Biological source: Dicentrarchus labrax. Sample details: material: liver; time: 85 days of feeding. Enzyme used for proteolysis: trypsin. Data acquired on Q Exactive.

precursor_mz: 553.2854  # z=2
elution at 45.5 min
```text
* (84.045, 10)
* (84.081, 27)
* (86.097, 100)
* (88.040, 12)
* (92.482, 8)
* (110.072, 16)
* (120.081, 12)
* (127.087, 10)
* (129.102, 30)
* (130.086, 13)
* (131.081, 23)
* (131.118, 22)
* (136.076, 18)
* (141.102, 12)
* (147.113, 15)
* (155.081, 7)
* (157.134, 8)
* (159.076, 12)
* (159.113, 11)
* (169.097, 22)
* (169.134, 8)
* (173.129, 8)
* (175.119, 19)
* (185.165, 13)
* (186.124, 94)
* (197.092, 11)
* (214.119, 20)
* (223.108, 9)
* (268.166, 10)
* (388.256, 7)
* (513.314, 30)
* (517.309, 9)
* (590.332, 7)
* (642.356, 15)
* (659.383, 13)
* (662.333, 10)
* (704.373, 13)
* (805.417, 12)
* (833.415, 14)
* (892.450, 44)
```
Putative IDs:
1. NVSYEGPALR: 0.99
Mods: none; Elemental formula: C48H76N14O16; Precursor error: -0.1 ppm; Bonds covered: 5 of 9; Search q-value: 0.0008; Protein match: CDK5 regulatory subunit associated protein 3 (cdk5rap3, A0A8C4IG65); Residues: 121-130; Neutral mass: 1104.556 Da; Residues the ladder does not order: N1-V2, G6-L9
Assignments: y1 +R = 175.119, y5 = 513.314, y6 +E = 642.356, y7 +Y = 805.417, y8 +S = 892.450, b2 +NV = 214.119, b2-NH3 = 197.092, a2 = 186.124, internal GP-CO = 127.087, internal PA-CO = 141.102, internal GP = 155.081, internal PA = 169.097, E-H2O immonium = 84.045, L/I immonium = 86.097, Y immonium = 136.076